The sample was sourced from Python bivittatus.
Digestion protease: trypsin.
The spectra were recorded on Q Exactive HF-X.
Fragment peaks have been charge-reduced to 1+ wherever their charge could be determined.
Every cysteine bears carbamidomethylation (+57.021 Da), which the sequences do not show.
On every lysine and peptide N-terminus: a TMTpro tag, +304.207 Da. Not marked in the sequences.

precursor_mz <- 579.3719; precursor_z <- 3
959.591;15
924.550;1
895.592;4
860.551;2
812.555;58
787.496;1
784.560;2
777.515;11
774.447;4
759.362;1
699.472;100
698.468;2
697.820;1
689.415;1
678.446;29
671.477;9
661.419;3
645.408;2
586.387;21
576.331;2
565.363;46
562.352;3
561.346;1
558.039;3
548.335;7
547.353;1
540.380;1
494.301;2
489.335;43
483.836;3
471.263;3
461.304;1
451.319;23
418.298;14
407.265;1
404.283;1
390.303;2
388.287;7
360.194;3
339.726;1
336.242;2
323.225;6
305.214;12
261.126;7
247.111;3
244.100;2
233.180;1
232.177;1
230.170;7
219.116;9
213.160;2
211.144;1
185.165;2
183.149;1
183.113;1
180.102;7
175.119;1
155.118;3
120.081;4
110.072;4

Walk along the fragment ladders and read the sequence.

The precursor, m/z 579.3719 with charge state 3+, has neutral mass 1735.094 Da.

y ladder, read from the C-terminal end, beginning with water plus a proton (19.018):
y1 451.319: +432.301 = K(+304.21)
y2 565.363: +114.044 = N
y3 678.446: +113.083 = L/I
y4 777.515: +99.069 = V
y5 924.550: +147.035 = M(+15.99)
Delta (MH+ - last y): 811.55 = a stretch of undetermined residues

b ladder, starting at 1.007 for a proton, read from the N-terminus:
b1 418.298: +417.291 = L/I with the terminal +304.21
b2 489.335: +71.037 = A
b3 586.387: +97.052 = P
b4 699.472: +113.085 = L/I
b5 812.555: +113.083 = L/I
b6 959.591: +147.036 = M(+15.99)

Match = LAPLLM(ox)VLNK, mass (calc.) = 1735.093 Da. Note that the steps do not separate L from I.

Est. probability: 0.99
Peak labels: internal PL-CO = 183.149; internal VL-CO = 185.165; internal PL = 211.144; internal VL = 213.160; internal M(ox)V-CO = 219.116; internal M(ox)V = 247.111; internal LM(ox) = 261.126; whole tag = 305.214; y3++ = 339.726; internal LM(ox)V = 360.194; a1+ = 390.303; b1+ = 418.298; y1+ = 451.319; internal PLLM(ox) = 471.263; b2+ = 489.335; y2-H2O+ = 547.353; y2-NH3+ = 548.335; prec-CH4SO+++ = 558.039; y2+ = 565.363; b3+ = 586.387; y3-NH3+ = 661.419; a4+ = 671.477; y3+ = 678.446; b4+ = 699.472; y4+ = 777.515; a5+ = 784.560; b5+ = 812.555; y5-CH4SO+ = 860.551; b6-CH4SO+ = 895.592; y5+ = 924.550; b6+ = 959.591